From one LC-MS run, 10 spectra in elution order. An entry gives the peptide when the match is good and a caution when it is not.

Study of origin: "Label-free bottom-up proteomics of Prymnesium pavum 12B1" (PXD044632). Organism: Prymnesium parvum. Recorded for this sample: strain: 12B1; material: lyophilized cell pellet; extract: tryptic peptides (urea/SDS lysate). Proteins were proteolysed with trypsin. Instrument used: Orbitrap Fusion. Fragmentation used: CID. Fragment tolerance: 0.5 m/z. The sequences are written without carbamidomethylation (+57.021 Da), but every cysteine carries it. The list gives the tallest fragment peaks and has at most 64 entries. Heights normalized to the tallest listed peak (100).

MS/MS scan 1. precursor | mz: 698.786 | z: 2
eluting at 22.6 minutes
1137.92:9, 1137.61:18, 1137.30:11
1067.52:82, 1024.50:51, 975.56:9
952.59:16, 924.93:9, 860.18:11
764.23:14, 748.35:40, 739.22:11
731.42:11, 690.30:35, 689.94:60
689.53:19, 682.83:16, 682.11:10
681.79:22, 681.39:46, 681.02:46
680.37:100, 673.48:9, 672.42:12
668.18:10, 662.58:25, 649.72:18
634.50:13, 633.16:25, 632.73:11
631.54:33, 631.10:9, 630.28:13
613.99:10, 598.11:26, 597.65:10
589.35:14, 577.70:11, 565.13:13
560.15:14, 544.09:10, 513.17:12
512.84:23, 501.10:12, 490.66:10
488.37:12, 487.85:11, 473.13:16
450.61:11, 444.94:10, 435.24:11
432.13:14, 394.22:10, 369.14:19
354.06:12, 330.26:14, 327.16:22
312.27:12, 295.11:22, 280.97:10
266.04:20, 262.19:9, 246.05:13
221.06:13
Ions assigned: y2 246.05, y4 432.13, y7 748.35, y9 952.59, y10 1067.52, b3 330.26, b7 764.23, b3-H2O 312.27, prec-H2O++ 689.94
Candidate: NSQN(deam)GFDNSGEAR
How sure: 99%
Lower-ranked matches: none close
Modified residues: deamidation on N4; Measured neutral mass: 1395.557 Da

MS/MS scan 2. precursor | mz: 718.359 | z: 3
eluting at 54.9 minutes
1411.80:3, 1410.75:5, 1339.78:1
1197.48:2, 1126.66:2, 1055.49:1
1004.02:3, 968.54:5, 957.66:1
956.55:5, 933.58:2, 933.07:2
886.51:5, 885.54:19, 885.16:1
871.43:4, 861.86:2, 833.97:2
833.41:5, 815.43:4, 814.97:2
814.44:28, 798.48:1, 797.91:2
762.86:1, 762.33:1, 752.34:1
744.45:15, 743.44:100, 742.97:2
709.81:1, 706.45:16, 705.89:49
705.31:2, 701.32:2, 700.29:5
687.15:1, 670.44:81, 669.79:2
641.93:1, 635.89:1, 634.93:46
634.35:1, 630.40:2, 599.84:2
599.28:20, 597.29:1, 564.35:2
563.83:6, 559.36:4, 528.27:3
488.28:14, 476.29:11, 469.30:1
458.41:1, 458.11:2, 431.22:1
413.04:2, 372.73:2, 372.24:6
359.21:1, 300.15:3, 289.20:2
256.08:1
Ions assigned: y3 289.20, y6 488.28, y7 559.36, y8 630.40, y9 743.44, y10 814.44, y11 885.54, y12 956.55, b12 871.43, b14 1055.49, b14++ 528.27, b15++ 563.83, b16++ 599.28, b17++ 634.93, b18++ 670.44, b22++ 833.41, b25++ 933.07, b26++ 968.54, y18++ or b19++ 705.89, y9 isotope 744.45, y11 isotope 886.51, y12 isotope 957.66
Candidate: AGVMVGGGGGGAP(ox)AAAAAAP(ox)AAGAAAAK
How sure: 25%
Lower-ranked matches: AGVM(ox)VGGGGGGAPAAAAAAP(ox)AAGAAAAK, 15%; another sequence or form, 60%
Measured neutral mass: 2152.055 Da

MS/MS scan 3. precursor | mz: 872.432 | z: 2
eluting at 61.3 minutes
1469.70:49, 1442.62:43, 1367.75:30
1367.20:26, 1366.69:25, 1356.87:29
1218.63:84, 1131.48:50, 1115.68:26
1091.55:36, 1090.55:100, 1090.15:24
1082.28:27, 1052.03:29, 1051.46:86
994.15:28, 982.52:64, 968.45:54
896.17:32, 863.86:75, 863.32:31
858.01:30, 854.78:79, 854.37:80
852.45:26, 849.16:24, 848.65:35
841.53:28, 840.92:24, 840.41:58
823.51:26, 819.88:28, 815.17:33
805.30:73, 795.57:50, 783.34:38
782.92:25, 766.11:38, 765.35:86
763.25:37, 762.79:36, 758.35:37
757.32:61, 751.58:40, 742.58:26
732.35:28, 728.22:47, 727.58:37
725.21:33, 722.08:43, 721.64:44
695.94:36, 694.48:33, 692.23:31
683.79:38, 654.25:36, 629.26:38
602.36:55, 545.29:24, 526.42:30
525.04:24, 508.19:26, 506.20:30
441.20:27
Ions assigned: y8 848.65, y11 1090.55, y12 1218.63, y15++ 751.58, b5 526.42, b6 654.25, b13 1356.87, b14 1469.70, b5-H2O 508.19, b7-NH3 694.48, prec-H2O++ 863.86, y11 isotope 1091.55
Candidate: EIVAIQGGQCGN(deam)QIGAK
How sure: 35%
Lower-ranked matches: EIVAIQGGQCGNQ(deam)IGAK, 15%; another sequence or form, 50%
Measured neutral mass: 1742.849 Da

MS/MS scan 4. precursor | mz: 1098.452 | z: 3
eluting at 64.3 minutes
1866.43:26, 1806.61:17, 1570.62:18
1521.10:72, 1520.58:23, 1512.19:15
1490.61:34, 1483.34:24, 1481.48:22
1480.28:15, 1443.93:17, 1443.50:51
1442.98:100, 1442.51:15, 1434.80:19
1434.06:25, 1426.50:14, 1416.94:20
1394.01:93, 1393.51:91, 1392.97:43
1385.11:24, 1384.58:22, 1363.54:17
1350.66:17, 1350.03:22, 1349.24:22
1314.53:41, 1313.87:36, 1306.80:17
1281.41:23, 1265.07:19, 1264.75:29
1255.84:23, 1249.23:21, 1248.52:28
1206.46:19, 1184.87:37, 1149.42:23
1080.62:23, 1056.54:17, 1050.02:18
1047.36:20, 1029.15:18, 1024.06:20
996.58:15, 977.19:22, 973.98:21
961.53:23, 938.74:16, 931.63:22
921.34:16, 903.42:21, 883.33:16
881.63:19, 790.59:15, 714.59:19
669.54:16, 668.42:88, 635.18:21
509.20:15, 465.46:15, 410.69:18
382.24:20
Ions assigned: y6 668.42, y13++ 790.59, y16++ 977.19, y21++ 1264.75, y24++ 1393.51, y25++ 1442.98, y27++ 1521.10, y28++ 1570.62, b10 881.63, b11 996.58, b23++ 1249.23, b26++ 1426.50, y21-H2O++ 1255.84, y26-H2O++ 1483.34, b27-H2O++ 1481.48, y10 or b22++ 1184.87, y11 or b24++ 1313.87, y6 isotope 669.54
Candidate: GPVGVVSAVDDDDDEDEEDEEEEEPQKPAK plus a sodium ion in place of a proton (+21.982 Da), site not determined
How sure: 40%
Lower-ranked matches: another sequence or form, 60%
Measured neutral mass: 3292.334 Da

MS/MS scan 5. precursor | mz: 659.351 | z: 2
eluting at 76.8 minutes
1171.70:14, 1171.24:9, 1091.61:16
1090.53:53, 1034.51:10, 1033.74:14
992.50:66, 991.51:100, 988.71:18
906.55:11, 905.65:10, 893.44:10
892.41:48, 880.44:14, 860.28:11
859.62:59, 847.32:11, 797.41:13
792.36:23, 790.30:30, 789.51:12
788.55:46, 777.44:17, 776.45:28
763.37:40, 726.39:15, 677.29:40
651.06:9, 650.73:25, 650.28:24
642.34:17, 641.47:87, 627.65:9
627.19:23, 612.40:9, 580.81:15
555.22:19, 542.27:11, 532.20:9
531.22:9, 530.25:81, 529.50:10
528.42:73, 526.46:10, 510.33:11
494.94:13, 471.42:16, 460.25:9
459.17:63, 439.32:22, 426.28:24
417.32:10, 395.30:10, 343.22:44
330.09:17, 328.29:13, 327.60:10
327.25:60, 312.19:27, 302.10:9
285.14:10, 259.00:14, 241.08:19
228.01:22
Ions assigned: y3 343.22, y4 471.42, y5 528.42, y6 641.47, y7 788.55, y8 859.62, y9 988.71, y9++ 494.94, b2 259.00, b3 330.09, b4 459.17, b5 530.25, b6 677.29, b7 790.30, b8 847.32, b11 1171.70, y5-H2O 510.33, b2-H2O 241.08, b3-H2O 312.19, a3 302.10, prec-H2O++ 650.28, b4 isotope 460.25, y5 isotope 529.50, b5 isotope 531.22, y6 isotope 642.34, y7 isotope 789.51
Candidate: (fo)-ETAEAFLGKPVK
How sure: 90%
Lower-ranked matches: none close
Modified residues: formylation on the N-terminus; Measured neutral mass: 1316.687 Da

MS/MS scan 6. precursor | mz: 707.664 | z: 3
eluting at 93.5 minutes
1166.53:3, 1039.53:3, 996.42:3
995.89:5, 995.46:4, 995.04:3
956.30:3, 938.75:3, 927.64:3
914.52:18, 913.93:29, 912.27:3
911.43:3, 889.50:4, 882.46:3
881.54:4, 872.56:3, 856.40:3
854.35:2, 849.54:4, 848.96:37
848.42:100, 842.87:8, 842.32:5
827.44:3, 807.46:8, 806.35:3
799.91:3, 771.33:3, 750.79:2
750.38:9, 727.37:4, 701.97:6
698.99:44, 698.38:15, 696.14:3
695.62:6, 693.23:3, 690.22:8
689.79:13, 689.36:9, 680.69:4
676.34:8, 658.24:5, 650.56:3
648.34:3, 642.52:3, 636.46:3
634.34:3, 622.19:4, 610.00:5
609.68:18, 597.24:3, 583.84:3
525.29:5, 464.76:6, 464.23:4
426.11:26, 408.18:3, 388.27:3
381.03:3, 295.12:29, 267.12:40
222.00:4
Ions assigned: y8 727.37, y9 842.32, y15++ 750.38, y16++ 799.91, y17++ 848.42, y18++ 913.93, y18+++ 609.68, y19++ 995.46, b2 295.12, b3 426.11, b5 622.19, b7 806.35, b10 1166.53, b10++ 583.84, b3-H2O 408.18, a2 267.12
Candidate: MYMPVPSFNVIN(deam)GGSHAGNK
How sure: 90%
Lower-ranked matches: none close
Modified residues: deamidation on N12; Measured neutral mass: 2119.970 Da

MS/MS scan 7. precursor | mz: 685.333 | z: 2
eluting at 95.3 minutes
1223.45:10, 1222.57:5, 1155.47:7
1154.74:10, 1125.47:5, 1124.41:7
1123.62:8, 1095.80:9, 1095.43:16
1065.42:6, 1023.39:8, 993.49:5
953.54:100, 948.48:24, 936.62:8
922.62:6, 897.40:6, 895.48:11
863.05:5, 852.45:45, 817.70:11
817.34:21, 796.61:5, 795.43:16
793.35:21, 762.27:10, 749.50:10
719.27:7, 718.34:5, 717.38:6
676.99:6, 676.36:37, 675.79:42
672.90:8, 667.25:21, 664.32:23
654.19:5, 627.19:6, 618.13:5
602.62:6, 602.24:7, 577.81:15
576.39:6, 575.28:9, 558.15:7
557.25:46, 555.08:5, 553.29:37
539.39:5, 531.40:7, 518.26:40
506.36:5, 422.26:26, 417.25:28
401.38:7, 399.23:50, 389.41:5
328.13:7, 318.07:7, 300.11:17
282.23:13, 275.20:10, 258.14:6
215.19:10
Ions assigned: y2 275.20, y3 422.26, y4 553.29, y6 795.43, y7 852.45, y8 953.54, b3 318.07, b4 417.25, b5 518.26, b6 575.28, b8 817.34, b9 948.48, b10 1095.43, b11 1223.45, y2-NH3 258.14, y5-H2O 664.32, b3-H2O 300.11, b4-H2O 399.23, b6-H2O 557.25, prec-H2O++ 676.36, b6-H2O isotope 558.15, y6 isotope 796.61
Candidate: (fo)-STTVTGIEMFQK
How sure: 90%
Lower-ranked matches: none close
Modified residues: formylation on the N-terminus; Measured neutral mass: 1368.651 Da

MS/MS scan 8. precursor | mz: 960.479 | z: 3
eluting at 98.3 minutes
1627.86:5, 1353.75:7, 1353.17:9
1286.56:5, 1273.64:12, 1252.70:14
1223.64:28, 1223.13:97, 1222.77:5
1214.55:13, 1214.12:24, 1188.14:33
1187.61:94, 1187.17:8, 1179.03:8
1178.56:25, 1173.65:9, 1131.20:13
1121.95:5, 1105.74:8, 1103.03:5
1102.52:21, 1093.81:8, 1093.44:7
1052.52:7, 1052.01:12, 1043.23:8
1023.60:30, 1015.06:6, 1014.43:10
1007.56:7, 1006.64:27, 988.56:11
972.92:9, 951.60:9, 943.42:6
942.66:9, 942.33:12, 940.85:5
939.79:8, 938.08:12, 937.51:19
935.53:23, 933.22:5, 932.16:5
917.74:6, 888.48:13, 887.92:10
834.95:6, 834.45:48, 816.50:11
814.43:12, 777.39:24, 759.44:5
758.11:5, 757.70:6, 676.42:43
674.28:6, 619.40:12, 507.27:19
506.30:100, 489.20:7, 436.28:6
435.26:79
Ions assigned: y3 435.26, y4 506.30, y5 619.40, y6 676.42, y7 777.39, y8 834.45, y9 935.53, y10 1006.64, y11 1105.74, y12 1252.70, y22++ 1187.17, b11 1286.56, b13++ 758.11, b14 1627.86, b14++ 814.43, b15++ 887.92, b16++ 937.51, b17++ 972.92, b18++ 1023.60, b19++ 1052.01, b20++ 1102.52, b21++ 1131.20, b23++ 1223.13, b25++ 1353.17, y8-H2O 816.50, y10-H2O 988.56, b18-H2O++ 1014.43, b19-H2O++ 1043.23, b23-H2O++ 1214.12, b10 or b22++ 1187.61, y3 isotope 436.28, y10 isotope 1007.56
Candidate: VMLM(diox)PEKDPNVDLIM(ox)VATGTGIAPYR
How sure: 50%
Lower-ranked matches: VM(diox)LMPEKDPNVDLIM(ox)VATGTGIAPYR, 35%
Measured neutral mass: 2878.415 Da

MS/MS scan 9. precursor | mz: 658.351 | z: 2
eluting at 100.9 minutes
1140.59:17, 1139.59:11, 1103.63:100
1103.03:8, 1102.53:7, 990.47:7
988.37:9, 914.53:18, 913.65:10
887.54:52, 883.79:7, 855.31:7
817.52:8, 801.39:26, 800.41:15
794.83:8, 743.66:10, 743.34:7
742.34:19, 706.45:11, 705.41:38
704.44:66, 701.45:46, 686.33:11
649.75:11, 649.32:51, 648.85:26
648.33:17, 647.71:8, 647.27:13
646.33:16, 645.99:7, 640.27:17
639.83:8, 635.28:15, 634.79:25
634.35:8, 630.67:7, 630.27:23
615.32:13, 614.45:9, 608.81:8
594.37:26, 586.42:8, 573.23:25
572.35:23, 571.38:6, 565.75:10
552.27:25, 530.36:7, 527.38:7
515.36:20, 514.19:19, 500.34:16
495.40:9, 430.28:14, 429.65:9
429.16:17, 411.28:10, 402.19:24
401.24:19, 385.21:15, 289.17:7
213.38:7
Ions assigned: y2 289.17, y3 402.19, y4 515.36, y5 630.27, y6 701.45, y7 887.54, y9 1103.63, y9++ 552.27, y10++ 608.81, b2 213.38, b4 429.16, b5 615.32, b6 686.33, b7 801.39, b8 914.53, y3-NH3 385.21, b4-H2O 411.28, a4 401.24, prec-H2O++ 649.32
Candidate: VIN(deam)TWADILNR
How sure: 98%
Lower-ranked matches: none close
Modified residues: deamidation on N3; Measured neutral mass: 1314.687 Da

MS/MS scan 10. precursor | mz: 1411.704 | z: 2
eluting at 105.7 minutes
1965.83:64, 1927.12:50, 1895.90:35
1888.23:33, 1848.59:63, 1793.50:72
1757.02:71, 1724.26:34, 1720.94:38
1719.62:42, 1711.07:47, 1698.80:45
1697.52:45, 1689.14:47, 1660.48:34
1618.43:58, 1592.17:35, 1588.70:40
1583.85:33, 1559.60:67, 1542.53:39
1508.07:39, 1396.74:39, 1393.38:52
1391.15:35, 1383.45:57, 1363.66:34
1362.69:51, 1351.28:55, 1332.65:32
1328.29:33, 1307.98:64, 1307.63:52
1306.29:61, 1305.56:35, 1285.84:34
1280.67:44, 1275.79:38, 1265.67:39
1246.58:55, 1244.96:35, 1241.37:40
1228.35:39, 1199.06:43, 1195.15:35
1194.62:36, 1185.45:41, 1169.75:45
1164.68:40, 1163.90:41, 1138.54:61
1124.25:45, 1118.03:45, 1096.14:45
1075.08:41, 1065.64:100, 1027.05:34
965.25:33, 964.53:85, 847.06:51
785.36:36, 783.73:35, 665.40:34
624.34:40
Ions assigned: y5 665.40, y8 964.53, y9 1065.64, y10 1194.62, y11 1307.63, b16 1757.02
Candidate: VPTVDVSVVDLTCELETPTTFEEIK selected as M+1
How sure: 75%
Lower-ranked matches: another sequence or form, 25%
Measured neutral mass: 2821.393 Da (M+1 peak)